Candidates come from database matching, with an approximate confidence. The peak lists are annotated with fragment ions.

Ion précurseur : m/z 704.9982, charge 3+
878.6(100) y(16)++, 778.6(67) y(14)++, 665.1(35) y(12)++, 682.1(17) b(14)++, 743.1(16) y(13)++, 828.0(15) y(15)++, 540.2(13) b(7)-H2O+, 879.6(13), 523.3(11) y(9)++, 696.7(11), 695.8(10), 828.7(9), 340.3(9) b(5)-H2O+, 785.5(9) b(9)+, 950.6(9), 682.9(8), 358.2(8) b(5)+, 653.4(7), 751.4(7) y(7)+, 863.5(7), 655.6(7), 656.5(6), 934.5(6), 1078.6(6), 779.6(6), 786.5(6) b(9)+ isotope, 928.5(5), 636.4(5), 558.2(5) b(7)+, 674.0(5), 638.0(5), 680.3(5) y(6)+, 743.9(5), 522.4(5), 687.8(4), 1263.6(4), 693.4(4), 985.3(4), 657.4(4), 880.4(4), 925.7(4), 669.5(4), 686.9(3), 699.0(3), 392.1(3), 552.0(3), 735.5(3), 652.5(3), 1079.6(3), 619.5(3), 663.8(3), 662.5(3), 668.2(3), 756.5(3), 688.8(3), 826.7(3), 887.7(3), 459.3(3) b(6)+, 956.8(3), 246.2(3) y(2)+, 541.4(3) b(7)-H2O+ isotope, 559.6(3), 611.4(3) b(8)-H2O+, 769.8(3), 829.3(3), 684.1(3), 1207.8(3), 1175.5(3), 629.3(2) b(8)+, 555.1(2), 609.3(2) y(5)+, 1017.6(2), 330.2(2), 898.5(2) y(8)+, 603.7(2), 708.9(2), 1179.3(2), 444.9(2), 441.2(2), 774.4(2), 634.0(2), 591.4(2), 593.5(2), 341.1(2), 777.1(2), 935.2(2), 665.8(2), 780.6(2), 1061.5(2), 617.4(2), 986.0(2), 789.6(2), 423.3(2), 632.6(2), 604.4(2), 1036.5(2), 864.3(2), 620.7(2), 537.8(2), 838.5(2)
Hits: {"GSGGVTVARPEGFM(ox)AAM(ox)TDAR": "99%"}
Molecular formula: C86H141N27O31S2; Monoisotopic mass: 2111.9728 Da; Intensity explained: 54%; Cleavages seen: 11 of 20; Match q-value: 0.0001; Order taken from the database: G1-V5, P10-G12, M17-D19, A20-R21

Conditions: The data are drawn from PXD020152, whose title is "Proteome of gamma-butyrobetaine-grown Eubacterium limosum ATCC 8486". Sample source (organism): Eubacterium limosum. The proteins were cleaved with trypsin. These spectra were measured on Orbitrap Fusion. The fragment scans are low resolution (about ±0.5 m/z).